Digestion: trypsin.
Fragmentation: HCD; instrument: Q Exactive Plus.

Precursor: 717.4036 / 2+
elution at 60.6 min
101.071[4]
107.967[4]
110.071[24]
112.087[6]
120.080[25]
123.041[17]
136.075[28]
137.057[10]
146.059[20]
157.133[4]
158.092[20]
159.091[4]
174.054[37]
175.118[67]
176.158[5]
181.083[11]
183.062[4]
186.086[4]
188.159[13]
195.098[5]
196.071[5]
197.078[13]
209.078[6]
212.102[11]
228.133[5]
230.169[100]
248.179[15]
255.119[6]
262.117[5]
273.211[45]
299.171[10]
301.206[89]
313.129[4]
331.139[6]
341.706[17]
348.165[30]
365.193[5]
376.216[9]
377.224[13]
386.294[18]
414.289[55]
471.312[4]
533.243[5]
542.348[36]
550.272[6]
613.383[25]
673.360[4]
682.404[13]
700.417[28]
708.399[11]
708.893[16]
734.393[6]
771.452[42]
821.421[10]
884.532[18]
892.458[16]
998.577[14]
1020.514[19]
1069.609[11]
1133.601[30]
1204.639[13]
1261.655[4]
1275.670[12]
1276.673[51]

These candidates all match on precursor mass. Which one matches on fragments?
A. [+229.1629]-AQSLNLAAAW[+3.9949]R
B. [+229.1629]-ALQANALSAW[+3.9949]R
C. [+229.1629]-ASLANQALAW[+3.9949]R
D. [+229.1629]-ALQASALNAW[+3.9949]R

The answer is D. b and y ions that find a matching peak: 6 for A, 12 for B, 6 for C and 17 for D.

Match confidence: 0.90
Fragment annotation: 101.071 imm. Q, 112.087 imm. R-NH3, 158.092 y(1)-NH3, 159.091 imm. W, 175.118 y(1), 186.086 int(NA), 228.133 int(LN), 230.169 cleaved tag, 262.117 int(AW[+3.9949]), 273.211 a(1), 299.171 int(ALN), 301.206 b(1), 348.165 y(2)-NH3, 365.193 y(2), 386.294 a(2), 414.289 b(2), 533.243 y(4)-NH3, 542.348 b(3), 550.272 y(4), 613.383 b(4), 682.404 b(5)-H2O, 700.417 b(5), 708.399 p-H2O^2+, 708.893 p-NH3^2+, 734.393 y(6), 771.452 b(6), 821.421 y(7), 884.532 b(7), 892.458 y(8), 998.577 b(8), 1020.514 y(9), 1069.609 b(9), 1133.601 y(10)